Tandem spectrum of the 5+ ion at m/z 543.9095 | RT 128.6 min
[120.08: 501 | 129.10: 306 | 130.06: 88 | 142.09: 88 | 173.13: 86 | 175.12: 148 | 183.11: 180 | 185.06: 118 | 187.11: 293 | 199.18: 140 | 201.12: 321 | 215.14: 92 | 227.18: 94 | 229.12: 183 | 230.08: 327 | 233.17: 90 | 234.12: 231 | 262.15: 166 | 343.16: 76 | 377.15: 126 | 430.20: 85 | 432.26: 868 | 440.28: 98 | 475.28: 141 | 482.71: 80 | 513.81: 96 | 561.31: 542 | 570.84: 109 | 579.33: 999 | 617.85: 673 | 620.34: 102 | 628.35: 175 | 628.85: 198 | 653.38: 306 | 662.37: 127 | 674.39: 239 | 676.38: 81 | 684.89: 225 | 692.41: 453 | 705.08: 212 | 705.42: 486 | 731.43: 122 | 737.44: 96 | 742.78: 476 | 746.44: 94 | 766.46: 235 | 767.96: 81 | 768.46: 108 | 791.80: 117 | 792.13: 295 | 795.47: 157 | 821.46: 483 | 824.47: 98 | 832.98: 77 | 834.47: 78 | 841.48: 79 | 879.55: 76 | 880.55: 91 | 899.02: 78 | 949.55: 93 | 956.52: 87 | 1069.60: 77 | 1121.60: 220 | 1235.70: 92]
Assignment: LDNFINRPVK(+58.01)LIIGDKEIFGISR
How sure: leaning
Assigned peaks:
579.33: y5
432.26: y4
617.85: y11(2+)
561.31: y10(2+)
120.08: imm F
705.42: y18(3+) M+1
821.46: y7
742.78: y19(3+)
692.41: y6
230.08: internal-DN
201.12: a2
792.13: y20(3+) M+1
674.39: y12(2+)
684.89: b11(2+)
1121.60: y10
705.08: y18(3+)
628.85: b10(2+) M+1
229.12: b2
628.35: b10(2+)
262.15: y2
175.12: y1
475.28: y8(2+)
199.18: internal-LI-28
377.15: internal-DNF
791.80: y20(3+)
227.18: internal-LI
949.55: y8
1235.70: y21-17(2+)
430.20: internal-GDKE
676.38: b11-17(2+)
1069.60: b9
343.16: b3

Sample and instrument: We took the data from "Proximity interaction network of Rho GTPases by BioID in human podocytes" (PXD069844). Species sampled: Homo sapiens. Recorded for this sample: material: immortalized podocytes, streptavidin pulldown; treatment: BioID bait Cdc42; genotype: wild type. The sample was digested using trypsin. MS used: Orbitrap Fusion.